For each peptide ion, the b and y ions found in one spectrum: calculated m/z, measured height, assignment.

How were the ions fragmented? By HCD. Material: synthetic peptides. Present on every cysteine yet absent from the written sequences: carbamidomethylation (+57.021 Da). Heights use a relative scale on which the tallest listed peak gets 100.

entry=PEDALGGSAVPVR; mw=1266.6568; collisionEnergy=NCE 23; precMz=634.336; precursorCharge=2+
#m/e Abund assignment
175.119 13 y1
227.103 27 b2
342.130 32 b3
371.240 64 y3
413.167 45 b4
470.309 11 y4
521.288 10 y11²⁺
526.251 60 b5
541.346 11 y5
583.272 9 b6
640.294 5 b7
685.399 30 y7
727.326 4 b8
742.421 100 y8
798.363 9 b9
855.505 27 y9
897.431 25 b10
926.542 10 y10
1041.569 24 y11
1170.611 7 y12

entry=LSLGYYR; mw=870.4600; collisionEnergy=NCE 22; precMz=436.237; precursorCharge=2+
#m/e Abund assignment
175.119 2 y1
201.123 51 b2
314.207 1 b3
336.179 31 y5²⁺
338.182 5 y2
371.229 2 b4
379.695 3 y6²⁺
501.246 12 y3
534.292 1 b5
558.267 84 y4
671.351 100 y5
758.383 68 y6

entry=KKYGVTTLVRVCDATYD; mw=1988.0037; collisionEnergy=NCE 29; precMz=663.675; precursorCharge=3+
#m/e Abund assignment
129.102 45 b2²⁺
134.045 23 y1
257.197 8 b2
297.108 47 y2
420.261 3 b3
573.853 4 b10²⁺
576.350 5 b5
623.388 3 b11²⁺
677.398 3 b6
703.403 5 b12²⁺
760.916 20 b13²⁺
778.446 3 b7
796.435 41 b14²⁺
846.959 100 b15²⁺
928.490 13 b16²⁺
930.962 3 y16²⁺

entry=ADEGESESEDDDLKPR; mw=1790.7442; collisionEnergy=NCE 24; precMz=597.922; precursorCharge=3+
#m/e Abund assignment
187.071 50 b2
257.179 3 y4²⁺
272.172 13 y2
316.114 16 b3
373.135 5 b4
400.267 5 y3
494.241 5 y8²⁺
502.178 8 b5
537.757 39 y9²⁺
602.278 27 y10²⁺
645.794 100 y11²⁺
710.315 24 y12²⁺
738.826 97 y13²⁺
803.347 67 y14²⁺
860.861 18 y15²⁺
1074.506 4 y9

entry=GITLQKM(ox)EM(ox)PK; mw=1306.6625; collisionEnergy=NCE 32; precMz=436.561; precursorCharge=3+
#m/e Abund assignment
147.113 14 y1
171.113 74 b2
244.166 74 y2
272.160 11 b3
391.201 21 y3
398.191 19 y6²⁺
462.220 29 y7²⁺
518.762 39 y8²⁺
520.244 29 y4
569.286 100 y9²⁺
667.279 37 y5
795.374 48 y6
923.432 32 y7

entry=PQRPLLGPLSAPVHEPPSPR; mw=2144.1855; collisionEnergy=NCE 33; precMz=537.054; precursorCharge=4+
#m/e Abund assignment
175.119 5 y1
191.614 1 b3²⁺
226.119 4 b2
228.632 1 y4²⁺
240.140 2 b4²⁺
272.172 3 y2
277.158 22 y5²⁺
296.682 10 b5²⁺
353.224 10 b6²⁺
359.204 1 y3
381.735 14 b7²⁺
410.209 18 y7²⁺
430.261 9 b8²⁺
456.257 14 y4
459.743 1 y8²⁺
461.917 13 y13³⁺
480.925 1 y14³⁺
486.803 8 b9²⁺
488.621 7 b14³⁺
508.270 26 y9²⁺
530.319 6 b10²⁺
531.635 9 b15³⁺
543.788 9 y10²⁺
553.309 100 y5
556.314 1 y16³⁺
565.838 9 b11²⁺
587.304 24 y11²⁺
592.357 16 b5
614.364 6 b12²⁺
640.699 3 y18³⁺
643.846 14 y12²⁺
663.898 6 b13²⁺
682.352 16 y6
683.385 14 y19³⁺
692.373 11 y13²⁺
705.441 17 b6
720.883 10 y14²⁺
732.428 3 b14²⁺
762.462 31 b7
796.949 3 b15²⁺
819.411 9 y7
918.479 2 y8
1015.532 9 y9
1130.668 2 b11
1173.601 2 y11

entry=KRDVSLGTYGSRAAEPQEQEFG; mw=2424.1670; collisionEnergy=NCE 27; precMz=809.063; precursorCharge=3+
#m/e Abund assignment
223.108 16 y2
352.150 1 y3
400.230 1 b3
480.209 2 y4
510.777 1 b9²⁺
539.288 2 b10²⁺
609.251 1 y5
660.855 3 b12²⁺
696.373 3 b13²⁺
731.892 15 b14²⁺
796.413 100 b15²⁺
834.363 9 y7
835.376 2 y15²⁺
844.939 4 b16²⁺
908.969 28 b17²⁺
963.405 1 y8
973.490 33 b18²⁺
1037.519 18 b19²⁺
1102.041 35 b20²⁺

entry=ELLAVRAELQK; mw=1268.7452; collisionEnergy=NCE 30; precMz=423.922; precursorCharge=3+
#m/e Abund assignment
147.113 18 y1
243.134 4 b2
275.171 3 y2
372.722 9 y6²⁺
388.255 4 y3
422.256 33 y7²⁺
457.775 100 y8²⁺
514.317 50 y9²⁺
570.859 4 y10²⁺
588.335 3 y5
744.436 1 y6
753.462 11 b7
843.505 1 y7
882.504 6 b8
914.542 1 y8

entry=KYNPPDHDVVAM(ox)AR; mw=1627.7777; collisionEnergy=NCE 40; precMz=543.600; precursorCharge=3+
#m/e Abund assignment
136.074 57 Imm-Y
175.119 44 y1
246.156 19 y2
282.152 2 y5²⁺
292.166 17 b2
393.191 10 y3
406.208 27 b3
426.704 14 b7²⁺
457.729 30 y8²⁺
464.229 45 y4
484.217 71 b8²⁺
503.261 6 b4
515.243 8 y9²⁺
533.751 10 b9²⁺
563.297 49 y5
563.769 38 y10²⁺
583.285 4 b10²⁺
612.296 100 y11²⁺
662.365 39 y6
669.317 4 y12²⁺
715.341 35 b6
777.392 32 y7
914.451 13 y8
967.427 3 b8
1029.478 5 y9
1126.531 15 y10
1223.584 1 y11

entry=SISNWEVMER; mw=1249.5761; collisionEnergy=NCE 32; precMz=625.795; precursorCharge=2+
#m/e Abund assignment
175.119 30 y1
201.123 38 b2
288.155 7 b3
304.162 5 y2
425.200 4 y6²⁺
435.202 20 y3
534.270 29 y4
663.313 44 y5
849.392 40 y6
963.435 21 y7
1050.467 100 y8

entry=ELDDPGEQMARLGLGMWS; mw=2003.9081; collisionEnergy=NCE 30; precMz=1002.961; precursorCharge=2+
#m/e Abund assignment
243.134 17 b2
292.129 77 y2
358.161 5 b3
423.170 6 y3
473.188 14 b4
480.191 4 y4
593.275 5 y5
627.262 8 b6
650.297 7 y6
756.305 11 b7
763.369 10 b14²⁺
763.381 10 y7
766.871 40 y14²⁺
791.880 11 b15²⁺
884.363 13 b8
919.482 44 y8
990.519 56 y9
1015.404 4 b9
1121.559 57 y10
1249.618 66 y11
1355.626 9 b12
1378.661 15 y12
1412.647 8 b13
1435.682 30 y13
1525.732 10 b14
1532.735 100 y14
1582.753 8 b15
1647.762 7 y15
1713.793 15 b16
1762.789 8 y16

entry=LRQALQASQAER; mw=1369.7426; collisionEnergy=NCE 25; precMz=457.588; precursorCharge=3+
#m/e Abund assignment
175.119 7 y1
235.148 9 b4²⁺
252.132 3 y4²⁺
270.192 4 b2
291.690 12 b5²⁺
295.648 10 y5²⁺
304.162 6 y2
331.167 4 y6²⁺
355.719 29 b6²⁺
375.199 38 y3
391.238 14 b7²⁺
395.196 3 y7²⁺
398.251 6 b3
434.754 6 b8²⁺
469.288 52 b4
503.257 42 y4
534.301 1 b10²⁺
582.372 67 b5
590.289 79 y5
629.337 1 y11²⁺
661.326 100 y6
710.431 28 b6
781.468 13 b7
789.385 28 y7
868.500 4 b8

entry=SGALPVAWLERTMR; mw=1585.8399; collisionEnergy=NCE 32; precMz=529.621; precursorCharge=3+
#m/e Abund assignment
145.061 8 b2
175.119 3 y1
216.098 22 b3
329.182 2 b4
407.207 1 y3
496.261 1 y7²⁺
531.779 7 y8²⁺
563.308 5 y4
581.313 10 y9²⁺
629.840 100 y10²⁺
686.382 9 y11²⁺
721.900 6 y12²⁺
750.411 4 y13²⁺
1062.551 1 y8

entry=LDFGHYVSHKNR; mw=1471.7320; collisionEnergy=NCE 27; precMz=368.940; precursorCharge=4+
#m/e Abund assignment
175.119 25 y1
209.132 2 y3²⁺
229.118 12 b2
277.662 19 y4²⁺
289.162 19 y2
321.178 18 y5²⁺
347.518 57 y8³⁺
366.525 55 y9³⁺
370.712 15 y6²⁺
415.548 69 y10³⁺
417.257 43 y3
452.243 59 y7²⁺
453.890 70 y11³⁺
520.773 27 y8²⁺
549.284 100 y9²⁺
554.316 14 y4
622.818 4 y10²⁺
641.348 34 y5
740.416 23 y6
903.480 26 y7